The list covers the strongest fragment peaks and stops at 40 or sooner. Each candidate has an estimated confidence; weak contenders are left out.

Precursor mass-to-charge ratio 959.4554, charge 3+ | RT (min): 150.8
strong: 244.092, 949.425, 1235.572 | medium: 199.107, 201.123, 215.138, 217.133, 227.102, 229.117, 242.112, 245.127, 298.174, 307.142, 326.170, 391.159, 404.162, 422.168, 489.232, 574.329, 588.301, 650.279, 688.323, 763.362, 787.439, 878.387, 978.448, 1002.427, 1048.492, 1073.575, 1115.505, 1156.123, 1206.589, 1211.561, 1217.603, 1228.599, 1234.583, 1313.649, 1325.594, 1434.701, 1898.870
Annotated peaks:
307.142  y2
422.168  y3
650.279  y5
763.362  y6
878.387  y7
949.425  y8
1048.492  y9
1211.561  y10
1325.594  y11
1898.870  y16
244.092  b2
391.159  b3
978.448  b8
404.162  y3-18
1234.583  y21-18^2+
199.107  int(PT)
201.123  int(TV)
217.133  int(FP-28)
227.102  int(PE)
229.117  int(EV)
245.127  int(FP)
298.174  int(VPT)
326.170  int(PEV)
489.232  int(PEVY)
588.301  int(PEVYV)
688.323  int(PTVFEN)
Proposed peptide: DQFPEVYVPTVFENYVADIEVDC(+57.02)K
Certainty: strong
Modified residues: carbamidomethylation on C23
Molecular formula: C131H190N28O43S
Calculated mass: 2875.3262 Da
Precursor mass error: +6.3 ppm
Matched intensity: 72%
Bonds covered: 12 of 23
From protein: Uncharacterized protein (rhoab, A0A671TG93)
Position in protein: 28-51
Species: Sparus aurata
Neutral mass: 2875.344 Da
Order taken from the database: D1-Q2, P4-V8, P9-E13, E20-V21, C23-K24

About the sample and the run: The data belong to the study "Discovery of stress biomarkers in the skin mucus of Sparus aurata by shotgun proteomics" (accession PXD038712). This one is from Sparus aurata. The proteins were cleaved with trypsin. Instrument used: Q Exactive.